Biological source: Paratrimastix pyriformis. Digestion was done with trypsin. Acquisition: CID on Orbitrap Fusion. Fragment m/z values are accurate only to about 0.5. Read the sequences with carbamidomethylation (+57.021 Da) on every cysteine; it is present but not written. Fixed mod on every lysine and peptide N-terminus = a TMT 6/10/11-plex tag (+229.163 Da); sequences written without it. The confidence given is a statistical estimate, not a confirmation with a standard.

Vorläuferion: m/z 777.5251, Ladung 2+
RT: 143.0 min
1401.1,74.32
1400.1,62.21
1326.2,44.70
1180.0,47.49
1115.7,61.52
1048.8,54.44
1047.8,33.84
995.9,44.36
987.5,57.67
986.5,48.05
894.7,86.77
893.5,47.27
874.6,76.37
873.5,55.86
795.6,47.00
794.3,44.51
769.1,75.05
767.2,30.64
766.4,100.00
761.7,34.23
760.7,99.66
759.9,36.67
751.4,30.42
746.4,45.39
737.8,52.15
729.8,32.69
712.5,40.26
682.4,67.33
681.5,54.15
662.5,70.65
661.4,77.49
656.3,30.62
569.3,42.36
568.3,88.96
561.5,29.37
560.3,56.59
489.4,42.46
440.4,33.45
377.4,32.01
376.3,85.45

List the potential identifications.
PIQILVTAIK, 99%

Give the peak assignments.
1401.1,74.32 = ?
1400.1,62.21 = ?
1326.2,44.70 = ?
1180.0,47.49 = ?
1115.7,61.52 = ?
1048.8,54.44 = ?
1047.8,33.84 = ?
995.9,44.36 = ?
987.5,57.67 = ?
986.5,48.05 = y7
894.7,86.77 = ?
893.5,47.27 = b6
874.6,76.37 = ?
873.5,55.86 = y6
795.6,47.00 = ?
794.3,44.51 = ?
769.1,75.05 = ?
767.2,30.64 = ?
766.4,100.00 = ?
761.7,34.23 = ?
760.7,99.66 = ?
759.9,36.67 = ?
751.4,30.42 = ?
746.4,45.39 = ?
737.8,52.15 = ?
729.8,32.69 = ?
712.5,40.26 = ?
682.4,67.33 = ?
681.5,54.15 = b4
662.5,70.65 = ?
661.4,77.49 = y4
656.3,30.62 = ?
569.3,42.36 = b3 M+1
568.3,88.96 = b3
561.5,29.37 = ?
560.3,56.59 = y3
489.4,42.46 = y2
440.4,33.45 = ?
377.4,32.01 = ?
376.3,85.45 = y1

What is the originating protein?
40S ribosomal protein S5-2 (PAPYR_2054, A0ABQ8UT22), residues 97 to 106.

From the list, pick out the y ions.
y1, y2, y3, y4, y6 and y7.